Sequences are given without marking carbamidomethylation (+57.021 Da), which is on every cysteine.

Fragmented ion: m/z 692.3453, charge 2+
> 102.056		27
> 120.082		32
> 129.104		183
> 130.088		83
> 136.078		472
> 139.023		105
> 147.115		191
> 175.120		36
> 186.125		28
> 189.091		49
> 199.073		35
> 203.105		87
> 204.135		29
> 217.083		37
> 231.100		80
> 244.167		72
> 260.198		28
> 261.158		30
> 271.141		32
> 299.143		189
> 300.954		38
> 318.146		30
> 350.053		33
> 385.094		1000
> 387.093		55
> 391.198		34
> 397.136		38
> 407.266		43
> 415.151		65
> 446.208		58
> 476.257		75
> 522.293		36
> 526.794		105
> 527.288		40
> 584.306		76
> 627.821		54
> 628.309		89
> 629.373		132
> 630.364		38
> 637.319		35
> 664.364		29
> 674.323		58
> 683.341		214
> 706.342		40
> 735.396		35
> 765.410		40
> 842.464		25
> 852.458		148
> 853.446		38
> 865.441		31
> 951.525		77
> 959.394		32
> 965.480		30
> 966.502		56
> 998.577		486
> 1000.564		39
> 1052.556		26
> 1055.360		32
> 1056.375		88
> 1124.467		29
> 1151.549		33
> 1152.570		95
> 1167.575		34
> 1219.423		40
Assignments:
ion	m/z
prec-18^2	683.34
y1	147.12
y1-18	129.10
y7	852.46
y9^2	526.79
y1-17	130.09
y8	951.53
y10^2	584.31
y8^2	476.26
b4-18	415.15
y11^2	627.82
a2	189.09
y3	407.27
y6	765.41
b2	217.08
y4	522.29
y5	637.32
b2-18	199.07
y10	1167.58
imm F	120.08
b9-18	959.39
b10	1124.47
y2	260.20
a1	102.06
y9	1052.56
Leading candidate: ESN[Deamidated]TVSKDDFIK (0.99)
PTMs: deamidation on N3
Mass error: +14.1 ppm
Bonds covered: 11 of 11
Organism: Brochothrix thermosphacta
Stretches of unproven order: none

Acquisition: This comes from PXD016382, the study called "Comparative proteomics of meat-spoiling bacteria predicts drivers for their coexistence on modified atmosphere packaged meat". Sample conditions: material: bacterial cells; medium: meat simulation medium; time: exponential growth phase. For digestion, trypsin was used. Acquisition details: instrument Q Exactive HF-X, fragmentation HCD.